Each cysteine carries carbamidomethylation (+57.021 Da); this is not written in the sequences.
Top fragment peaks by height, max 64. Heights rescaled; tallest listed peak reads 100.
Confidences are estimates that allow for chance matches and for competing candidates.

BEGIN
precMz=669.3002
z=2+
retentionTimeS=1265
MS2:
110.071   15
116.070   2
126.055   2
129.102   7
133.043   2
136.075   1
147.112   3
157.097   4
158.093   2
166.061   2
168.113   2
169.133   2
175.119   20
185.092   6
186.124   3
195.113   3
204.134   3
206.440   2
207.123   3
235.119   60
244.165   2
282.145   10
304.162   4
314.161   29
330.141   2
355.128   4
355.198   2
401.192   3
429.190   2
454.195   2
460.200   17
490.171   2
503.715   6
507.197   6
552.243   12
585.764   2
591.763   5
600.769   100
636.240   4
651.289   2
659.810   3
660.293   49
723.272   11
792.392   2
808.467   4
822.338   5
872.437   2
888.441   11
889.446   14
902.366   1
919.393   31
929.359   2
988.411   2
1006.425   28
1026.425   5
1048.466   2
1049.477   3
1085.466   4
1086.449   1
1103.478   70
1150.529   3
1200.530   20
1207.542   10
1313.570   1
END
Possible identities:
* HPPSPVSECGDR, probability 0.99
Mods: only the fixed ones; Chemical formula: C54H84N18O20S; Precursor error: +2.1 ppm; Matched intensity: 83%; Bonds covered: 9 of 11; Protein match: Serine protease 55 (PRSS55, Q6UWB4); Protein positions: 45-56; Taxon: Homo sapiens; Measured neutral mass: 1336.586 Da
Fragment ions: 175.119 y1, 507.197 y4, 636.240 y5, 723.272 y6, 822.338 y7, 919.393 y8, 460.200 y8 2+, 1006.425 y9, 503.715 y9 2+, 1103.478 y10, 552.243 y10 2+, 1200.530 y11, 600.769 y11 2+, 235.119 b2, 158.093 y1-NH3, 330.141 y3-NH3, 490.171 y4-NH3, 902.366 y8-NH3, 988.411 y9-H2O, 1085.466 y10-H2O, 1086.449 y10-NH3, 591.763 y11-H2O 2+, 314.161 b3-H2O, 401.192 b4-H2O, 207.123 a2, 660.293 p-H2O 2+, 157.097 internal PS-CO, 185.092 internal PS, 195.113 internal PP, 282.145 internal PPS, 110.071 Imm-H, 133.043 Imm-C(cam)

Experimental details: The sample originates from Homo sapiens. Sample details: clinical group: histologically normal; time: adult; material: ovary; extract: SDS-PAGE gel protein fractionation; method: gel fractionation, LTQ Orbitrap Elite; fraction: 18. Fragmentation type: HCD.